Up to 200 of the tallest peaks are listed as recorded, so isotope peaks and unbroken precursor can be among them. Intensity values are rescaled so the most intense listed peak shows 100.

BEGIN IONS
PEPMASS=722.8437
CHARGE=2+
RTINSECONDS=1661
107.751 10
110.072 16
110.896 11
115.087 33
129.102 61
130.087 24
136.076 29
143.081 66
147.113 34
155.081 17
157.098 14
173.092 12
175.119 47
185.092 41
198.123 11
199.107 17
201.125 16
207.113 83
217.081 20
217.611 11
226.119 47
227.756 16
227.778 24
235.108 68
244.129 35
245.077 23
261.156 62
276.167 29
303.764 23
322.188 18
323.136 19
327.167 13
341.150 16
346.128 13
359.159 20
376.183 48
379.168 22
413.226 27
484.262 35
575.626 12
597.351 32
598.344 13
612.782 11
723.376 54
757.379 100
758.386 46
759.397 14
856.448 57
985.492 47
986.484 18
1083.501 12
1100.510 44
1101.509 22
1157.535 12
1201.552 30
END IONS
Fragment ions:
175.119	y1 +R
276.167	y2 +T
413.226	y3 +H
484.262	y4 +A
597.351	y5 +L
757.379	y6 +C[+57.0215]
856.448	y7 +V
985.492	y8 +E
1100.510	y9 +D
1201.552	y10 +T
143.081	b2 +AA
244.129	b3 +T
1083.501	y9-17
226.119	b3-18
327.167	b4-18
115.087	a2
155.081	internal-AT-18
173.092	internal-AT
217.081	internal-TD
245.077	internal-DE
322.188	internal-LAH
346.128	internal-TDE
110.072	imm(H)
758.386	y6 M+1
1101.509	y9 M+1
ID: AATTDEVC[+57.0215]LAHTR (almost certain)
Mods: carbamidomethylation on C8
Formula: C58H97N19O22S
Precursor error: -3.3 ppm
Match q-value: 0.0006
Order not fixed by the main ion series: none

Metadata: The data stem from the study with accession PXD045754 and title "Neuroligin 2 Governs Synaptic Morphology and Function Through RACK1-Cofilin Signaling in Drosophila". The sample derives from Drosophila melanogaster. Sample details: extract: affinity pull-down. Digested with trypsin. Fragmentation was carried out by HCD, with Q Exactive as the instrument.